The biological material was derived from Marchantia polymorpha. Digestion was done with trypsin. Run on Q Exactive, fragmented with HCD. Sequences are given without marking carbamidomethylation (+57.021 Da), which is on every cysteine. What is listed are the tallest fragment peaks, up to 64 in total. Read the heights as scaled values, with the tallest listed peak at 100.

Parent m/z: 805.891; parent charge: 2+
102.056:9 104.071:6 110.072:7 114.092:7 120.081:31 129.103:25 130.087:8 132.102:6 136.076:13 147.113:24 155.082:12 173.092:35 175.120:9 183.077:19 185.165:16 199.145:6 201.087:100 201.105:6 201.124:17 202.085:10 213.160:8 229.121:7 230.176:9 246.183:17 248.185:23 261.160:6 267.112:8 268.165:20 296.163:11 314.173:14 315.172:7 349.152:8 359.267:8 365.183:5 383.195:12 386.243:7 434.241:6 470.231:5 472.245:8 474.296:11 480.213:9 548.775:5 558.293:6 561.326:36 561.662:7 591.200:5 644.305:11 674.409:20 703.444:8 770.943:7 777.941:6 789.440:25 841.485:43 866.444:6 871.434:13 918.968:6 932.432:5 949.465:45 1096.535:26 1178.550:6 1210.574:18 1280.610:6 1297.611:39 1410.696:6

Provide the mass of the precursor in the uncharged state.
1609.767 Da. Working: subtract the proton mass 1.00728 from the m/z, then multiply by 2.

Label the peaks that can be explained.
a1 (102.056), immonium F (120.081), y1-H2O (129.103), y1-NH3 (130.087), y1 (147.113), a2 (173.092), b2-H2O (183.077), int. IV-CO (185.165), b2 (201.087), int. IS (201.124), int. IV (213.160), int. DI (229.121), y2 (246.183), b3-H2O (296.163), b3 (314.173), int. SNF (349.152), y3 (359.267), b4-H2O (383.195), y4 (474.296), y9²⁺ (548.775), y5 (561.326), b6-H2O (644.305), y6 (674.409), y7 (789.440), y8-NH3 (932.432), y8 (949.465), y9 (1096.535), y10 (1210.574), y11 (1297.611), y12 (1410.696)

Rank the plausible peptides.
EAISNFCDISDIVK 99%